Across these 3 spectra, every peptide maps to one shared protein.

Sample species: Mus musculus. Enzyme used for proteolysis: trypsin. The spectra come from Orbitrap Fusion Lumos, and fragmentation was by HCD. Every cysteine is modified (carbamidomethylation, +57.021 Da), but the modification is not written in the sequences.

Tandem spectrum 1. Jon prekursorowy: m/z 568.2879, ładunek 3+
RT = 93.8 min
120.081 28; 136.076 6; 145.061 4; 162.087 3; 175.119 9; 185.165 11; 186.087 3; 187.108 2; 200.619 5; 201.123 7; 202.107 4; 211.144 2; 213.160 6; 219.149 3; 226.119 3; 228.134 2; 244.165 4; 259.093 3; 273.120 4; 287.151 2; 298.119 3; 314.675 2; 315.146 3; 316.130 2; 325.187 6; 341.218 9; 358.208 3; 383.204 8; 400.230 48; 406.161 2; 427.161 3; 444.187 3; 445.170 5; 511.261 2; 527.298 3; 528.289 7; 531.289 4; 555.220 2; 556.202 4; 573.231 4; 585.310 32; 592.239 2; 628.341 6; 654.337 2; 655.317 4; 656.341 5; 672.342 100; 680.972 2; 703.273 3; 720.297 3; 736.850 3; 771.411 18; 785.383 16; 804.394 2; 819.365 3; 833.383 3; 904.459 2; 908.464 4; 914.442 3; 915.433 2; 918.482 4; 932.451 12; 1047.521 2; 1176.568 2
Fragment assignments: y1 175.119 | y3 400.230 | y3^2 200.619 | y4 528.289 | y5 585.310 | y6 672.342 | y7 771.411 | y8 918.482 | y9 1047.521 | y10 1176.568 | b2 213.160 | b3 341.218 | b4 527.298 | b5 656.341 | b6 785.383 | b7 932.451 | y3-NH3 383.204 | y4-NH3 511.261 | y6-H2O 654.337 | y6-NH3 655.317 | y12-H2O^2 736.850 | b7-H2O 914.442 | b7-NH3 915.433 | a2 185.165 | a5 628.341 | a7 904.459 | int SG 145.061 | int GQ 186.087 | int VS 187.108 | int QP 226.119 | int VQ 228.134 | int EE 259.093 | int SGQ 273.120 | int QW-CO 287.151 | int WE-H2O 298.119 | int QW 315.146 | int WE 316.130 | int EEF 406.161 | int WEE-H2O 427.161 | int QWE 444.187 | int WEE 445.170 | int QWEE 573.231 | int WEEF 592.239 | imm(F) 120.081
Peptide call: LVQWEEFVSGQPQR
Confidence: confident
Also possible: nothing close

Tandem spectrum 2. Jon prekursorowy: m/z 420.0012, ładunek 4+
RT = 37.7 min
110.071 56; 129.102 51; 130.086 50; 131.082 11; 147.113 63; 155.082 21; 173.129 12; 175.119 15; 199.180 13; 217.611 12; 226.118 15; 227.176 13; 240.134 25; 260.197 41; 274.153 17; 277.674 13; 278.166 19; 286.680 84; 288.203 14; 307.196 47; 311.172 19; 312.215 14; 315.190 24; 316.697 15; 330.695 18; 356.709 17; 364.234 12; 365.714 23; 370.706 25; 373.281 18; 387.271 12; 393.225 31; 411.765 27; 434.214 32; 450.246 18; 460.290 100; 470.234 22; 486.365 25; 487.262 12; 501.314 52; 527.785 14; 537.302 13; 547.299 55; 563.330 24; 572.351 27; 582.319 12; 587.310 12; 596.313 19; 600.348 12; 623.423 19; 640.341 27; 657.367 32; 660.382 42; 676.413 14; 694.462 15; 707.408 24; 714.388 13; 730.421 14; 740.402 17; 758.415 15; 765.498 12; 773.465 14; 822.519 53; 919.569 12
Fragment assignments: y1 147.113 | y2 260.197 | y3 373.281 | y4 486.365 | y5 623.423 | y5^2 312.215 | y6 694.462 | y7 765.498 | y8 822.519 | y8^2 411.765 | y9 919.569 | y9^2 460.290 | y9^3 307.196 | b4 487.262 | b5 600.348 | b6 657.367 | b7 758.415 | b11^2 527.785 | b12^2 596.313 | y1-H2O 129.102 | y1-NH3 130.086 | b4-NH3 470.234 | b6-NH3 640.341 | b7-H2O 740.402 | b7-H2O^2 370.706 | b12-H2O^2 587.310 | a5 572.351 | a7 730.421 | int PG 155.082 | int LI-CO 199.180 | int PGA 226.118 | int LI 227.176 | int HLI 364.234 | int AAHL 393.225 | int PGAAH 434.214 | int PGAAHL 547.299 | imm(H) 110.071
Peptide call: KRDSLGTPGAAHLIIK
Confidence: confident
Also possible: nothing close

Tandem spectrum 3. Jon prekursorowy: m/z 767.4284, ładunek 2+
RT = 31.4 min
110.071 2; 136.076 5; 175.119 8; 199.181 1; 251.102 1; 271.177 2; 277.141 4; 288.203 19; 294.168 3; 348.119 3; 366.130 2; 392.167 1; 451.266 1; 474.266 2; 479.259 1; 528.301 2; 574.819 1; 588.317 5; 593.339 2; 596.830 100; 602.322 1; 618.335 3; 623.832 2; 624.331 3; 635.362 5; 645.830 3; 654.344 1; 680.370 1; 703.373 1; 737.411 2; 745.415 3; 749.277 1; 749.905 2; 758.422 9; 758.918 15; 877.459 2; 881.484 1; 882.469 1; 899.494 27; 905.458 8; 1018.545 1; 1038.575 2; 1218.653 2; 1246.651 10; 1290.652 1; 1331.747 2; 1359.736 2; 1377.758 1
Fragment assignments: y1 175.119 | y2 288.203 | y4 474.266 | y5 602.322 | y6 703.373 | y8 899.494 | y9^2 528.301 | y10^2 596.830 | y11^2 654.344 | b4 479.259 | b5 635.362 | b11 1246.651 | b11^2 623.832 | b12 1359.736 | b12^2 680.370 | y2-NH3 271.177 | y8-H2O 881.484 | y8-NH3 882.469 | y9-NH3 1038.575 | y10-NH3^2 588.317 | y11-NH3 1290.652 | y11-NH3^2 645.830 | b5-NH3 618.335 | a2 199.181 | a4 451.266 | a11 1218.653 | a12 1331.747 | precursor-H2O^2 758.422 | precursor-NH3^2 758.918 | int HR 294.168 | imm(H) 110.071 | b11^2 M+1 624.331
Peptide call: LLDHRPVTQGEIR
Confidence: confident
Also possible: nothing close

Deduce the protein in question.
Biogenesis of lysosome-related organelles complex 1 subunit 5 (Bloc1s5, Q8R015).

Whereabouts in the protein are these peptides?
KRDSLGTPGAAHLIIK (20-35), LLDHRPVTQGEIR (44-56), LVQWEEFVSGQPQR (140-153).

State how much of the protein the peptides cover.
Sequence coverage: 43/185 residues, 23%.